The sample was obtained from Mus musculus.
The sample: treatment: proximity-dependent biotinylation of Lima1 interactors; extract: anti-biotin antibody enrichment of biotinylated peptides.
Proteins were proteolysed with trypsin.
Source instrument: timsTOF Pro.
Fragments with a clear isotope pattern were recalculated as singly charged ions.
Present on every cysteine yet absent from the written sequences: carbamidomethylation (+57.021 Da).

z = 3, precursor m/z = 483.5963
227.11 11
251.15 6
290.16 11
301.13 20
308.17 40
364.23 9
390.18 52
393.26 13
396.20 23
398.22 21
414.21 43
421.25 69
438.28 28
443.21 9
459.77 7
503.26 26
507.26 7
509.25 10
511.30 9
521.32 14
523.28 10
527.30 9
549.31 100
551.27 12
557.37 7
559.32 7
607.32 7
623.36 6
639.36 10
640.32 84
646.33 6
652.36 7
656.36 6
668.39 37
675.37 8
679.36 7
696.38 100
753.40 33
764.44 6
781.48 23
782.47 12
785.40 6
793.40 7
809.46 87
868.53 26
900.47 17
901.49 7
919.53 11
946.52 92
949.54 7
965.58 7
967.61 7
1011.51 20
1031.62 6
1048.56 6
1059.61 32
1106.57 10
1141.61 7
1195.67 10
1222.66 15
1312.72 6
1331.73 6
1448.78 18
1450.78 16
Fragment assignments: y2 +HA (227.11); y3 +Y (390.18); y4 +I (503.26); y5 +H (640.32); y6 +L (753.40); y7 +F (900.47); y9 +LQ (1141.61); y11^2+ +GI (656.36); b3 +HGI (308.17); b4 +L (421.25); b5 +Q (549.31); b6 +F (696.38); b7 +L (809.46); b8 +H (946.52); b9 +I (1059.61); b10 +Y (1222.66); y8-17 (1011.51); b3-18 (290.16); b6-17 (679.36); a4 (393.26); a5 (521.32); a6 (668.39); a9 (1031.62); precursor (1448.78); internal LH (251.15); internal YH (301.13); internal LHI (364.23); internal FLH (398.22); internal HIY (414.21); internal FLHI (511.30); internal LHIY (527.30); internal HIYH (551.27)
Rank 1: HGILQFLHIYHA
Reliability: 99%
Modified residues: none; Theoretical neutral mass: 1447.7725 Da; Precursor error: -3.7 ppm; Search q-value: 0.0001; Precursor neutral mass: 1447.767 Da; Termini: one end was not made by the enzyme